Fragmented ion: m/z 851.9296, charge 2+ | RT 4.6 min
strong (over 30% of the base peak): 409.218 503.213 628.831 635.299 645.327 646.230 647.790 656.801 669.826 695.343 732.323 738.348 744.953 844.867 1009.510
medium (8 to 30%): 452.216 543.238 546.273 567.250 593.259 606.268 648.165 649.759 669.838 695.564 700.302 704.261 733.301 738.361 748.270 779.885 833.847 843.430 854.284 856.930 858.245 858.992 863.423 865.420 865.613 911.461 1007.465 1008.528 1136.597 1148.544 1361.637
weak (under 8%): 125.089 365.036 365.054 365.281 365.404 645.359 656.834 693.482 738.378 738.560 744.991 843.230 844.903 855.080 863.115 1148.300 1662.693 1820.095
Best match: (cam)-VAHSDKPGSTSAVSFR, probability 35%
Neutral mass: 1701.845 Da
Ions assigned: 409.218 = y3, 452.216 = b4, 567.250 = b5, 669.838 = y13²⁺, 695.343 = b6, 738.361 = y14²⁺, 843.430 = parent-NH3²⁺, 911.461 = y9, 1008.528 = y10, 1136.597 = y11

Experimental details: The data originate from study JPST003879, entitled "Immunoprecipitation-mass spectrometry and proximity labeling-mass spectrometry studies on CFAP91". Derived from Mus musculus. Anti-FLAG immunoprecipitation of testis lysates, or biotin proximity labelling (250 µM biotin, 16 h) of cauda epididymal sperm followed by streptavidin pull-down; nanoLC C18 reversed-phase coupled to a timsTOF Pro, Mascot/SwissProt search, Scaffold quantification. Experimental condition: method: nanoLC-MS/MS, timsTOF Pro. Digestion protease: trypsin.